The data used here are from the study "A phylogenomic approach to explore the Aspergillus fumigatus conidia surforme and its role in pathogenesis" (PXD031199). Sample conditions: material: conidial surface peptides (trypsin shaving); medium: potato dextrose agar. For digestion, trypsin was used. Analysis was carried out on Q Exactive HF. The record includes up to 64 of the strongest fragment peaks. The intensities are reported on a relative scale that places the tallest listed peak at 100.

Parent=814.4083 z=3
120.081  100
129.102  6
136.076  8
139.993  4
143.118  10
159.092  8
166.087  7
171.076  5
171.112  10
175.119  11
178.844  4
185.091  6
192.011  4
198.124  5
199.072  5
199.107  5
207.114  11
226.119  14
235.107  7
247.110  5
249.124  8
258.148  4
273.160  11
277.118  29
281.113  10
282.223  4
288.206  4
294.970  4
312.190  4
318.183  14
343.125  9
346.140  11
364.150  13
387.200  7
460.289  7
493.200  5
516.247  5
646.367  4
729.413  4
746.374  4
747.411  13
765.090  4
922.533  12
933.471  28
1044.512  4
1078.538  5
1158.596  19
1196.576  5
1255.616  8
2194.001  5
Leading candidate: TPIYRDTFTTSPQGETWTAIR, very strong
Modified residues: none
Chemical formula: C109H165N29O35
Theoretical neutral mass: 2440.2023 Da
Mass error: +0.3 ppm
Bond coverage: 11 of 20
Measured neutral mass: 2440.203 Da
Order not fixed by the main ion series: T1-P2, Y4-D6, T7-T10, P12-Q13, G14-E15, T18-A19
Peak assignments: 120.081 = immonium F | 136.076 = immonium Y | 159.092 = immonium W | 171.112 = a2 | 175.119 = y1 | 185.091 = internal-SP | 198.124 = internal-PQ-CO | 199.107 = b2 | 226.119 = internal-PQ | 249.124 = internal-TF | 288.206 = y2 | 312.190 = b3 | 346.140 = internal-DTF-H2O | 364.150 = internal-DTF | 460.289 = y4 | 646.367 = y5 | 729.413 = y6-H2O | 746.374 = b6 | 747.411 = y6 | 933.471 = y8 | 1044.512 = y9-NH3 | 1078.538 = b9-NH3 | 1158.596 = y10 | 1196.576 = b10